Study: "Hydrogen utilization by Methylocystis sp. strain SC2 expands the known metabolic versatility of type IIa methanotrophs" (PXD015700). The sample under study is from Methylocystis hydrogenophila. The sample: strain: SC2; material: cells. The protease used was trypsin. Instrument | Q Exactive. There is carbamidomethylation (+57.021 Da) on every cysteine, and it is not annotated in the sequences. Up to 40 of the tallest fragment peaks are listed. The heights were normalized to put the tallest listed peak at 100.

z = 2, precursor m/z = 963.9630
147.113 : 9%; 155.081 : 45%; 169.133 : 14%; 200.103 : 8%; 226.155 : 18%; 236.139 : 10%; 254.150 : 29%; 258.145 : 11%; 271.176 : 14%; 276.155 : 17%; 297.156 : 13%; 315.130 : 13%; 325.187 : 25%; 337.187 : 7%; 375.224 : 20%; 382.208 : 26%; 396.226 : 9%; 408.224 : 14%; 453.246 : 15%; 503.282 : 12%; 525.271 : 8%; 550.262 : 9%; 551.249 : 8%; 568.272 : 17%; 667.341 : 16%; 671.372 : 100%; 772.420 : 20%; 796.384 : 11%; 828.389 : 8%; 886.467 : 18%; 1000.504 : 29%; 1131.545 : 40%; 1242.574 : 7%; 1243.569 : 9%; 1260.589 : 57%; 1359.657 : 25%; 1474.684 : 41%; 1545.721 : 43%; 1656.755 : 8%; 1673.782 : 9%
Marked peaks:
- y1 +K, 147.113
- y2 +E, 276.155
- y3 +V, 375.224
- y4 +Q, 503.282
- y6 +PA, 671.372
- y7 +T, 772.420
- y8 +N, 886.467
- y9 +N, 1000.504
- y10 +M, 1131.545
- y11 +E, 1260.589
- y12 +V, 1359.657
- y13 +D, 1474.684
- y14 +A, 1545.721
- y15 +Q, 1673.782
- b2 +GP, 155.081
- b3 +V, 254.150
- b4 +Q, 382.208
- b5 +A, 453.246
- b6 +D, 568.272
- b7 +V, 667.341
- b8 +E, 796.384
- y2-H2O, 258.145
- y11-H2O, 1242.574
- y11-NH3, 1243.569
- y15-NH3, 1656.755
- y15-H2O^2, 828.389
- b3-H2O, 236.139
- b6-H2O, 550.262
- b6-NH3, 551.249
- a3, 226.155
- internal QA, 200.103
- internal PAQ, 297.156
- internal QAD, 315.130
- internal PVQ, 325.187
- internal PVQA, 396.226
Best candidate: GPVQADVEMNNTPAQVEK (prob. 99%)
Mods: none
Monoisotopic mass: 1925.9153 Da
Share of listed intensity explained: 93%
Neutral mass: 1925.911 Da
Order not shown by the fragments: G1-P2, P13-A14